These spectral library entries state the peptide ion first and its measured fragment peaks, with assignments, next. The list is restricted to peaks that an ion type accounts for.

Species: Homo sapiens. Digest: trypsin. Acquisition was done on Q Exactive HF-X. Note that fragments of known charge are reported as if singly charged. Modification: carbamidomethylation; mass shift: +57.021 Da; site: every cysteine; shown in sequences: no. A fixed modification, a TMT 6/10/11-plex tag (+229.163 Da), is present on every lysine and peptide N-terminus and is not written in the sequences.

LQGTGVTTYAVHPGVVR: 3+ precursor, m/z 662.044
{101.07, 4} = imm(Q)
{110.07, 49} = imm(H)
{136.08, 43} = imm(Y)
{155.08, 7} = internal-PG
{157.10, 3} = internal-GV
{158.09, 9} = y1-NH3
{175.12, 23} = y1
{186.09, 3} = internal-QG
{230.17, 34} = cleaved tag
{235.12, 6} = internal-HP
{237.12, 4} = internal-TY-CO
{237.13, 4} = internal-VH
{254.15, 12} = internal-PGV
{257.16, 4} = y2-NH3
{265.12, 4} = internal-TY
{274.19, 2} = y2
{308.17, 3} = internal-AVH
{315.26, 8} = a1
{336.16, 3} = internal-TYA
{343.25, 15} = b1
{353.22, 6} = internal-PGVV
{430.28, 9} = y4
{471.31, 10} = b2
{510.30, 11} = y5-NH3
{527.33, 100} = y5
{601.39, 3} = a4
{611.37, 8} = b4-H2O
{629.38, 12} = b4
{647.37, 3} = y6-NH3
{664.39, 41} = y6
{668.39, 11} = b5-H2O
{686.40, 54} = b5
{757.48, 10} = a6
{763.46, 20} = y7
{785.47, 31} = b6
{834.49, 27} = y8
{868.51, 14} = b7-H2O
{886.52, 19} = b7
{959.57, 2} = a8
{969.56, 31} = b8-H2O
{987.57, 16} = b8
{997.56, 6} = y9
{1098.60, 9} = y10
{1132.62, 3} = b9-H2O
{1150.63, 9} = b9
{1199.65, 7} = y11
{1221.67, 12} = b10
{1320.73, 5} = b11
Assignment confidence: high

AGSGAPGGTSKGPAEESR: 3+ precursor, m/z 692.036
{175.12, 3} = y1
{230.17, 6} = cleaved tag
{262.15, 8} = y2
{273.21, 1} = a1
{301.21, 2} = b1
{391.19, 1} = y3
{502.28, 2} = b4
{545.33, 3} = a5
{573.32, 6} = b5
{745.35, 2} = y7
{1329.76, 3} = b11
{1386.78, 3} = b12
{1501.78, 7} = y13
{1554.87, 1} = b14
{1683.91, 3} = b15
{1716.88, 1} = y16
{1773.89, 3} = y17
{1812.95, 5} = b16
{2074.09, 100} = parent
Assignment confidence: high

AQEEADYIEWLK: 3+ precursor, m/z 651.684
{102.05, 11} = imm(E)
{136.08, 68} = imm(Y)
{159.09, 45} = imm(W)
{230.17, 87} = cleaved tag
{301.21, 7} = b1
{376.28, 96} = y1
{429.27, 11} = b2
{489.36, 54} = y2
{558.31, 14} = b3
{675.44, 28} = y3
{687.35, 16} = b4
{758.39, 7} = b5
{786.47, 5} = y4-H2O
{804.48, 21} = y4
{873.42, 100} = b6
{1008.48, 6} = a7
{1036.48, 39} = b7
{1149.56, 5} = b8
{1278.60, 9} = b9
Assignment confidence: high

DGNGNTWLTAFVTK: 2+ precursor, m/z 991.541
{120.08, 3} = imm(F)
{159.09, 6} = imm(W)
{230.17, 35} = cleaved tag
{345.20, 9} = b1
{376.28, 19} = y1
{402.22, 2} = b2
{477.32, 21} = y2
{488.27, 1} = a3
{516.26, 6} = b3
{573.28, 4} = b4
{576.39, 9} = y3
{659.33, 2} = a5
{687.33, 11} = b5
{723.46, 9} = y4
{760.38, 6} = a6
{770.37, 3} = b6-H2O
{788.38, 12} = b6
{794.50, 8} = y5
{895.55, 19} = y6
{946.46, 8} = a7
{956.44, 2} = b7-H2O
{974.45, 14} = b7
{982.54, 4} = parent-H2O++
{1008.63, 9} = y7
{1087.54, 12} = b8
{1170.57, 4} = b9-H2O
{1188.59, 5} = b9
{1194.70, 1} = y8
{1241.61, 2} = b10-H2O
{1259.63, 7} = b10
{1295.75, 2} = y9
{1378.70, 2} = a11
{1406.69, 9} = b11
{1466.83, 2} = y11
{1505.76, 5} = b12
{1606.80, 2} = b13
{1637.88, 3} = y13
{1982.08, 100} = parent
Assignment confidence: high